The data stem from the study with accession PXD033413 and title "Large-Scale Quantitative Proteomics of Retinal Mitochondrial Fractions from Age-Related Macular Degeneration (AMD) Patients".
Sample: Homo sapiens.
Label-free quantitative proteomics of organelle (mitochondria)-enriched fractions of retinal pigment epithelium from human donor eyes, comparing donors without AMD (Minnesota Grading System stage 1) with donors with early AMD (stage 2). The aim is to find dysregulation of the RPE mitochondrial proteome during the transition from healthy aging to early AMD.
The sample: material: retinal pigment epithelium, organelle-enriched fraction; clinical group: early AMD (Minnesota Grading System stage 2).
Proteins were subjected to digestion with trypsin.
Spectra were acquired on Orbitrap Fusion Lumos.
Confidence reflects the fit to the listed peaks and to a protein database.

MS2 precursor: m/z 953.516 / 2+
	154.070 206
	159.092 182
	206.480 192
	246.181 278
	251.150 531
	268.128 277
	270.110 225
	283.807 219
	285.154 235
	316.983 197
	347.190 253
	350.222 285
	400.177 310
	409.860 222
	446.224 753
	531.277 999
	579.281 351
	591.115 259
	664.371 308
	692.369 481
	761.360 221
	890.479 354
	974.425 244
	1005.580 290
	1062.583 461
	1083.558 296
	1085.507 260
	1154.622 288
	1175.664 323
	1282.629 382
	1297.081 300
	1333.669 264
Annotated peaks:
  347.190 y3
  531.277 y5
  579.281 b5
  692.369 b6
  1005.580 b9
  1062.583 b10
  1175.664 b11
  664.371 a6
  400.177 internal-PSTN
Candidate: QLHEAIVTLGLAEPSTNI
Conf.: high
PTMs: none | Theoretical neutral mass: 1905.0207 Da | Intensity explained: 36% | Bonds covered: 7 of 17 | Protein match: Leucine-rich PPR motif-containing protein, mitochondrial (LRPPRC, P42704) | Location: 807-824 | Protein's organism: Homo sapiens | Peptide ends: one end was not made by the enzyme